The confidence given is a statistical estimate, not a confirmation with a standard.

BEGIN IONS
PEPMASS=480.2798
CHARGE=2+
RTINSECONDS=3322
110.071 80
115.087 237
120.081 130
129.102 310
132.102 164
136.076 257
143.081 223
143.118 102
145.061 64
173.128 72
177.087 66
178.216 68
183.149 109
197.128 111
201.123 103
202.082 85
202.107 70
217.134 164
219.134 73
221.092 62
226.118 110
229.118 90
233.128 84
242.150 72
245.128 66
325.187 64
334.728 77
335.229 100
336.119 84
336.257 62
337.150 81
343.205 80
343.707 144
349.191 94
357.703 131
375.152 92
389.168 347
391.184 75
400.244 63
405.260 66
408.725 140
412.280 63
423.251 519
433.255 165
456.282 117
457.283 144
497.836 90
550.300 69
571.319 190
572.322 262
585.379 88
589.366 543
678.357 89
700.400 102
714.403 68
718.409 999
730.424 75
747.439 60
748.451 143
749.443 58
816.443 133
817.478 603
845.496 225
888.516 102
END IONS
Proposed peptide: AAVETRLSL (firm)
Chemical formula: C41H74N12O14
Calculated monoisotopic mass: 958.5447 Da
Mass error: +0.3 ppm
Matched intensity: 34%
Backbone bonds with an ion: 6 of 8
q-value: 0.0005
Protein: F-box only protein 28 (FBXO28, Q9NVF7)
Location: 144-152
Neutral mass: 958.545 Da
Order not shown by the fragments: T5-L7
Ion assignments:
y1: 132.102
y2: 219.134
y5: 589.366
y6: 718.409
y7: 817.478
y8: 888.516
b2: 143.081
b3: 242.150
y2-H2O: 201.123
y6-H2O: 700.400
a2: 115.087

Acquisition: The sample under study is from Homo sapiens. The sample: extract: HLA-I bound peptides (immunoprecipitation). The peptides were measured without protease digestion. Acquired on Orbitrap Fusion Lumos with HCD.